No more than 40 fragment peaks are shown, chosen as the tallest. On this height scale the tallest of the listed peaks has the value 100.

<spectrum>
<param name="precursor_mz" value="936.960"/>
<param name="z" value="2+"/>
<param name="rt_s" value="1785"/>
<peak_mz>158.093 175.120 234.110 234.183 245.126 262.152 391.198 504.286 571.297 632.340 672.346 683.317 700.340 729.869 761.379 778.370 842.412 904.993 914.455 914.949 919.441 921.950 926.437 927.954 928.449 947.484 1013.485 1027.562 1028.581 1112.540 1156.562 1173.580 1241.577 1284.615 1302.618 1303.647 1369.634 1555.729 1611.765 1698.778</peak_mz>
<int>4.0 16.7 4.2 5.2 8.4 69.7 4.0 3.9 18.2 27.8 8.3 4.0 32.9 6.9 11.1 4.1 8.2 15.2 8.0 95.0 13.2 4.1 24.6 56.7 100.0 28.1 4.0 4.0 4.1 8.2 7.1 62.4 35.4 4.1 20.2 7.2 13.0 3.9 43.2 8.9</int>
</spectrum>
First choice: TAQNREPESVEQLESR - 0.99
Chemical formula: C75H125N25O31
Monoisotopic mass: 1871.8973 Da
Bonds covered: 10 of 15
Protein match: Sorting nexin-8 (SNX8, Q9Y5X2)
Species: Homo sapiens
Neutral mass: 1871.905 Da
Fragment annotation:
  175.120 y1
  262.152 y2
  391.198 y3
  504.286 y4
  632.340 y5
  761.379 y6
  947.484 y8
  1173.580 y10
  1302.618 y11
  729.869 y12^2
  571.297 b5
  700.340 b6
  926.437 b8
  1112.540 b10
  1241.577 b11
  1369.634 b12
  1611.765 b14
  158.093 y1-17
  245.126 y2-17
  1156.562 y10-17
  1284.615 y11-18
  1555.729 y13-17
  778.370 y13-17^2
  842.412 y14-17^2
  683.317 b6-17
  672.346 a6
  927.954 parent-18^2
  928.449 parent-17^2

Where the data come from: Organism(s): Homo sapiens. Fragmentation was carried out by HCD.